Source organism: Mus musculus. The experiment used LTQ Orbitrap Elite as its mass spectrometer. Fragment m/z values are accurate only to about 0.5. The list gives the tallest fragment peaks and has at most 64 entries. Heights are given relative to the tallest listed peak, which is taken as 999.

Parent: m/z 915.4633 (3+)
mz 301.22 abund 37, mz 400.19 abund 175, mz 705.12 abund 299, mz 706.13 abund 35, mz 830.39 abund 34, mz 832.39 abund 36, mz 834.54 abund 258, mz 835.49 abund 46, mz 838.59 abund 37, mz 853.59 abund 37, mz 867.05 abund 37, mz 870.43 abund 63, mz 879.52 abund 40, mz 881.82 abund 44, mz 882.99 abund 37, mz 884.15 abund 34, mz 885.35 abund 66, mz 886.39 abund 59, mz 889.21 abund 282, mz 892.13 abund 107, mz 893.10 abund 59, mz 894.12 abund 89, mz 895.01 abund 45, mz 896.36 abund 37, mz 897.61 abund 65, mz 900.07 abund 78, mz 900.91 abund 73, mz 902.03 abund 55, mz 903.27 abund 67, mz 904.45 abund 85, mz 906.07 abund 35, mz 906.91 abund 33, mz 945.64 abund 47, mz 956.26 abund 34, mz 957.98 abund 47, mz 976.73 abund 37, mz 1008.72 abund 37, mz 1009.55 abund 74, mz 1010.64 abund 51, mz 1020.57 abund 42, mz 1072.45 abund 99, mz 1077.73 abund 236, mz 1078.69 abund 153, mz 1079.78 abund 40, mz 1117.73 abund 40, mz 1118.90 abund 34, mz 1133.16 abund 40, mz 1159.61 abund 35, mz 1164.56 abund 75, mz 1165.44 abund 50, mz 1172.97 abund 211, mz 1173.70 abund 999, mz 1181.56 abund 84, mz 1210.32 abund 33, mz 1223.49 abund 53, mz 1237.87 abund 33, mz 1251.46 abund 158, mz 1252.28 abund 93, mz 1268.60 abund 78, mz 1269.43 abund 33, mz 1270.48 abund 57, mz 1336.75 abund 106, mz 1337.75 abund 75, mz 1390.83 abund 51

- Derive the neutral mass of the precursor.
  M = (m/z − 1.00728) × 3 = 2743.368 Da.

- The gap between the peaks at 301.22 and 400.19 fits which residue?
  The step is 98.97; valine (V) has residue mass 99.07 and matches it.

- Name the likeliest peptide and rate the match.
  LRLPQVSPADSGDYVC(+57.02)RVESDVGPK
Match probability: 99%
Alternative assignments: none

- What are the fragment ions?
  301.22 = y3 | 400.19 = y4 | 705.12 = y12^2 | 830.39 = y8 | 834.54 = y15^2 | 892.13 = y16^2 | 945.64 = b9-NH3 | 957.98 = b17^2 | 1072.45 = b19^2 | 1077.73 = b10 | 1078.69 = b10 13C | 1133.16 = y21^2 | 1181.56 = y22^2 | 1251.46 = b23^2 | 1336.75 = b13 | 1337.75 = b13 13C

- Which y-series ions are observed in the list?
  y3, y4, y8, y12, y15, y16, y21 and y22.

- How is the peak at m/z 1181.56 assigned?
  The signal at m/z 1181.56 is annotated y22^2: the last 22 residues (PQVSPADSGDYVCRVESDVGPK), charge 2+.